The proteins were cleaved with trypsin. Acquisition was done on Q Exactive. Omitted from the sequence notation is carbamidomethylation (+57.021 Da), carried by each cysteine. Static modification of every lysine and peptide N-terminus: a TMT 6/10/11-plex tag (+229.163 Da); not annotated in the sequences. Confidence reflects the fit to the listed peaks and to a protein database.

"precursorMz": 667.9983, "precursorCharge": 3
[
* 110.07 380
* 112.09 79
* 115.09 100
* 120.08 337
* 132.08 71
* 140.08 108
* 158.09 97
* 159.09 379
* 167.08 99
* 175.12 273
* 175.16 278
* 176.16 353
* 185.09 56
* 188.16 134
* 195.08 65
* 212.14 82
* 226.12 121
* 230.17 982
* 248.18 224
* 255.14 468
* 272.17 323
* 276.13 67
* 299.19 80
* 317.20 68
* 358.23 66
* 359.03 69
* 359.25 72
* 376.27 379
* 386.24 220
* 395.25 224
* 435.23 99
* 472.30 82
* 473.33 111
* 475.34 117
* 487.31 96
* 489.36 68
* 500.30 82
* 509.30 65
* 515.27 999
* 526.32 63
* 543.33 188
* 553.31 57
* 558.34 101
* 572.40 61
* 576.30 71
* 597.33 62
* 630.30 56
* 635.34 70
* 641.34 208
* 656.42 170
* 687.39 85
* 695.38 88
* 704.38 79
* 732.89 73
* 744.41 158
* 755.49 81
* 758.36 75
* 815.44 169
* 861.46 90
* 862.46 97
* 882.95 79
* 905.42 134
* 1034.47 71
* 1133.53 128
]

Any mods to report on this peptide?
Yes, namely phosphorylation on S1.

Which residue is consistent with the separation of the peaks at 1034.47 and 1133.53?
Between the peaks lies a gap of 99.06, matching valine (V), for which the residue mass is 99.07.

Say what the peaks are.
y1 +R	175.12
y2 +P	272.17
y4 +GW	515.27
y5 +D	630.30
y6 +Q	758.36
y7 +F	905.42
y8 +E	1034.47
y9 +V	1133.53
b3^2+ +S[Phospho]KD	435.23
y1-NH3	158.09
y2-NH3	255.14
b3-H3PO4^2+	386.24
b5-H3PO4^2+	500.30
b8-H3PO4^2+	695.38
precursor-H3PO4^3+	635.34
imm(R-NH3)	112.09
imm(F)	120.08
imm(W)	159.09
intact tag	230.17

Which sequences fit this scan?
1) S[Phospho]KDVEFQDGWPR 99%

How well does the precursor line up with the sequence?
Calculation gives m/z 667.9994, hence an error of -1.6 ppm.

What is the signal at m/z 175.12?
mz=175.12; ion=y1; description=the last residue (R), charge 1+

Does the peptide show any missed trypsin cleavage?
The sequence shows 1: after K2.

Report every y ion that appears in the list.
y1, y2, y4, y5, y6, y7, y8 and y9.